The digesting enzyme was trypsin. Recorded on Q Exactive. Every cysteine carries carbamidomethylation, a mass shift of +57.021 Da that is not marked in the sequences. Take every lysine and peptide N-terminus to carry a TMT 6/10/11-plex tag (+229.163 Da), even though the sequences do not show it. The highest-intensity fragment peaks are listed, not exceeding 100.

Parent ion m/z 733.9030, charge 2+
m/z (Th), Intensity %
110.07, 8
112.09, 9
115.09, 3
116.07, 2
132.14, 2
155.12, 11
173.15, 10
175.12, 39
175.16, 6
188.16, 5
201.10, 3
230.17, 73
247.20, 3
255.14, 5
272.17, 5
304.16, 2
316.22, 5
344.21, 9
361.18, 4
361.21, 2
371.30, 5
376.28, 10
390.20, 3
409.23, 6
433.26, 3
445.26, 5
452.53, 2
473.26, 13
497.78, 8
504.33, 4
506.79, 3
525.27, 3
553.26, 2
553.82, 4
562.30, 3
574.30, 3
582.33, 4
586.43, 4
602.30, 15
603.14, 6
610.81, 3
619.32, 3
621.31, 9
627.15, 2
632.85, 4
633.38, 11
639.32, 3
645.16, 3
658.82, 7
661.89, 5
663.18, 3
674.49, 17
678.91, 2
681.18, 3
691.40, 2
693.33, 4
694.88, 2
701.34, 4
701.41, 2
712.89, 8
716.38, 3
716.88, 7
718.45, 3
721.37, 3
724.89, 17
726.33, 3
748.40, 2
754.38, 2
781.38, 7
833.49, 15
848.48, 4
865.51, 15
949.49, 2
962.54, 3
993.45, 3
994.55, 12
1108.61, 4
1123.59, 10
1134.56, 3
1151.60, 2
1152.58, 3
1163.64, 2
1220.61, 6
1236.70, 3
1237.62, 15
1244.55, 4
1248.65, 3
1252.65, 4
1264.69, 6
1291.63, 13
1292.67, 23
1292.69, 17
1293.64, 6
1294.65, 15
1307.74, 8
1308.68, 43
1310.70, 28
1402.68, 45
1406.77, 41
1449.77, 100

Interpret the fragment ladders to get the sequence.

The 2+ precursor ion, m/z 733.9030, has neutral mass 1465.791 Da.

Beginning at water plus a proton (19.018), read the y ions from the C-terminus:
y1 175.12: +156.10 = R
y2 304.16: +129.04 = E
y3 361.18: +57.02 = G
y5 865.51: +504.33 = a gap consistent with F + K(+229.16)
y6 994.55: +129.04 = E
y7 1123.59: +129.04 = E
Spacing between the final y ion and MH+: 343.21 = N with the terminal +229.16

b-ion ladder, read starting at the N-terminus, from a single proton (1.007):
b1 344.21: +343.20 = N with the terminal +229.16
b2 473.26: +129.05 = E
b3 602.30: +129.04 = E
b? 1163.64: +561.34 = unidentified residues
b? 1292.69: +129.05 = E
MH+ minus water minus the last b ion: 156.10 = R

Putting the steps together: NEE{504.33}GER. This is not a full sequence.

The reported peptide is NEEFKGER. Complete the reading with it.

504.33 Da is FK(tmt), whose residues add up to 504.326.
Calculated mass 1465.793 Da; observed 1465.791 Da.

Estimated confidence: confident, 99%
Ions assigned:
112.09 → immonium R-17
175.12 → y1
230.17 → tag ion
304.16 → y2
316.22 → a1
344.21 → b1
361.18 → y3
433.26 → y5^2
445.26 → a2
473.26 → b2
497.78 → y6^2
553.82 → b5^2
562.30 → y7^2
574.30 → a3
582.33 → b6^2
602.30 → b3
691.40 → int. EFKG
701.41 → y4-17
724.89 → precursor-18^2
848.48 → y5-17
865.51 → y5
994.55 → y6
1123.59 → y7
1163.64 → b6
1264.69 → a7
1292.69 → b7